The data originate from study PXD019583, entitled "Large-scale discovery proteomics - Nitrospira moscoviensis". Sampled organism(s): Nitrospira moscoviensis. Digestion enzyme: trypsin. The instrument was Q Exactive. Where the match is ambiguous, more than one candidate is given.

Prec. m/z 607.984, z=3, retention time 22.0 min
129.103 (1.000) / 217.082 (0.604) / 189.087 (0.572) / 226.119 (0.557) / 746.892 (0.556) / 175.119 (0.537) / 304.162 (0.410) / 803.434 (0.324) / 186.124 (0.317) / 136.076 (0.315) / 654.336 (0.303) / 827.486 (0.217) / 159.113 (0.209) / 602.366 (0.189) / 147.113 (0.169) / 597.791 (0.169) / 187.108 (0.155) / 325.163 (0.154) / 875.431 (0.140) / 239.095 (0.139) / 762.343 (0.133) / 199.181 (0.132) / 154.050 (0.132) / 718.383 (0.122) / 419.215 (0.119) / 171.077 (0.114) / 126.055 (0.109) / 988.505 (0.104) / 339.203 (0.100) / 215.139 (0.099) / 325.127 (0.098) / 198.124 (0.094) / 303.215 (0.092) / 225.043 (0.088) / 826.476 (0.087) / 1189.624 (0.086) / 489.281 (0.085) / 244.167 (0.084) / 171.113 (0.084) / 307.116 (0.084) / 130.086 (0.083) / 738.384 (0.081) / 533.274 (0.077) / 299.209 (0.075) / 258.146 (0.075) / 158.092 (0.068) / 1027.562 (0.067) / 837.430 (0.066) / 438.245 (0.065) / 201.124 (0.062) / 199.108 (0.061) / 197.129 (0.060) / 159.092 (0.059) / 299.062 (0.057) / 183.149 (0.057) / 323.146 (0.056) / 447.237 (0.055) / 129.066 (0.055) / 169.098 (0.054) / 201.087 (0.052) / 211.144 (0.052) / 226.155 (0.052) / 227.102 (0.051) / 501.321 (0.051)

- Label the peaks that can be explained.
  m/z 175.12: y1 +R
m/z 304.16: y2 +E
m/z 837.43: y6
m/z 419.22: y6^2
m/z 533.27: y8^2 +LD
m/z 597.79: y9^2 +E
m/z 654.34: y10^2 +I
m/z 718.38: y11^2 +K
m/z 746.89: y12^2 +G
m/z 803.43: y13^2 +I
m/z 217.08: b2 +SE
m/z 258.15: b5^2 +IGK
m/z 158.09: y1-17
m/z 738.38: y12-17^2
m/z 189.09: a2
m/z 299.21: internal-IGK

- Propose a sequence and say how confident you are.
  SEIGKIELDRTFEER [almost certain, 99%]